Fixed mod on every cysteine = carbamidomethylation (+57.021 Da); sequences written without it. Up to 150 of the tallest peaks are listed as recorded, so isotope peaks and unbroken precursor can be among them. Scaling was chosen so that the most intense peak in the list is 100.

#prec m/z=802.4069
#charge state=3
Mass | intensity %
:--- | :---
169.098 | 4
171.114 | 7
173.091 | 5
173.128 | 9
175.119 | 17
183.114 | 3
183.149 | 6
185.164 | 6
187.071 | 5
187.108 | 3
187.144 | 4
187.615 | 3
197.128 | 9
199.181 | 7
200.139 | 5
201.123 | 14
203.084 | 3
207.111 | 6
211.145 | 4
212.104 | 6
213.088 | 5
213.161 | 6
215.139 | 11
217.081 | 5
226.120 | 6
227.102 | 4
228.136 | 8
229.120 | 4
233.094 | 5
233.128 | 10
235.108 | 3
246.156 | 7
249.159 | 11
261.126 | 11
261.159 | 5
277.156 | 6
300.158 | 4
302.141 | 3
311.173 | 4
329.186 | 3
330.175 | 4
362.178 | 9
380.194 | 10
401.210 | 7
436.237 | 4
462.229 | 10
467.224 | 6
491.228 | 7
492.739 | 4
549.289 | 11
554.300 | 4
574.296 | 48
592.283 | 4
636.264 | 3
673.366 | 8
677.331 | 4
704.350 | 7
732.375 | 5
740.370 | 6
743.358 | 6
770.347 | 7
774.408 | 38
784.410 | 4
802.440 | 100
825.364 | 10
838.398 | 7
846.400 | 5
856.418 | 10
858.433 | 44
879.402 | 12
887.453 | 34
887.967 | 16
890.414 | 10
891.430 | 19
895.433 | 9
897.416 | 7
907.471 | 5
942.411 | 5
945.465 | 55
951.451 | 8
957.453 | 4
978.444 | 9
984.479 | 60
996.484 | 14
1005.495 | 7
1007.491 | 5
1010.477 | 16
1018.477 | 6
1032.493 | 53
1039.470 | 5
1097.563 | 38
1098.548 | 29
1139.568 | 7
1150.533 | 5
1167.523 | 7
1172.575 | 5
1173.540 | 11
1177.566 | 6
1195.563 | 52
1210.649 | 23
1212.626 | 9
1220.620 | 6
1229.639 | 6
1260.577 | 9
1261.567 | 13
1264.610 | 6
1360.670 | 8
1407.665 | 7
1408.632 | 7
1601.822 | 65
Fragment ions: 175.119 is y1 +R; 246.156 is y2 +A; 462.229 is y4 +SE; 704.350 is y6 +EL; 401.210 is y7(2+) +P; 858.433 is y8 +G; 945.465 is y9 +S; 1032.493 is y10 +S; 1195.563 is y11 +Y; 215.139 is b2 +LT; 467.224 is b4 +DH; 856.418 is b7 +IFE; 984.479 is b8 +Q; 492.739 is b8(2+); 1097.563 is b9 +I; 549.289 is b9(2+); 1210.649 is b10 +L; 197.128 is b2-18; 1007.491 is b18-17(2+); 187.144 is a2
Peptide: LTDHIFEQILYSSGPELSEAR
Est. probability: 0.99
PTMs: none
Elemental formula: C107H165N27O36
Calculated monoisotopic mass: 2404.1911 Da
Precursor mass error: +3.2 ppm
Explained intensity: 33%
Backbone bonds with an ion: 14 of 20
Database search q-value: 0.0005
Source protein: Deoxynucleoside triphosphate triphosphohydrolase SAMHD1 (samhd1, Q502K2)

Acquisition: The sample was prepared from Danio rerio. The sample: material: regenerating mandible tissue. Proteolytic enzyme: trypsin. MS instrument: Q Exactive HF. The peak lists were processed by MaxQuant, which moves fragments of known charge to their 1+ m/z.